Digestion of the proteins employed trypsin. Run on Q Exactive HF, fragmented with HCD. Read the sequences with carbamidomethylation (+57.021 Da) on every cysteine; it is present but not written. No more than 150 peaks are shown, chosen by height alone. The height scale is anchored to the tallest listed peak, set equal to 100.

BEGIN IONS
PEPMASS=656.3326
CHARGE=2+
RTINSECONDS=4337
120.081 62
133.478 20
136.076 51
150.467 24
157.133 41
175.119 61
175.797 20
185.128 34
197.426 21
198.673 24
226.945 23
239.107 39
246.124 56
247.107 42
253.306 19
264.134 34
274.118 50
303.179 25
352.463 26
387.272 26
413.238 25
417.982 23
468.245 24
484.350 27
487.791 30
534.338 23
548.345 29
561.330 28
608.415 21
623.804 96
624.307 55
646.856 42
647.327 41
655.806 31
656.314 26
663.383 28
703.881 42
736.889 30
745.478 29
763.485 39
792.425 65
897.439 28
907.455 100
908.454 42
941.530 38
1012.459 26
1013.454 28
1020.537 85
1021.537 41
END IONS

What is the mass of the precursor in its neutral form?
The value is 1310.651 Da, the product of (m/z − 1.00728) and 2.

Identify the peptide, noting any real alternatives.
QYLDEEFVLR [almost certain]

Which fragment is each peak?
907.455 (y7), 1020.537 (y8), 792.425 (y6), 120.081 (imm. F), 175.119 (y1), 136.076 (imm. Y), 274.118 (b2-18), 908.454 (y7 M+1), 1021.537 (y8 M+1), 647.327 (precursor-18^2), 264.134 (a2), 663.383 (y5), 387.272 (y3), 534.338 (y4)

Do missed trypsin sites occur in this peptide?
Missed sites: 0.

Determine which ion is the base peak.
m/z 907.455 = y7; the last 7 residues (DEEFVLR), charge 1+.

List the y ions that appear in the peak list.
y1, y3, y4, y5, y6, y7 and y8.

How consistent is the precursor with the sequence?
By calculation the m/z is 656.3326, which means an error of 0.0 ppm.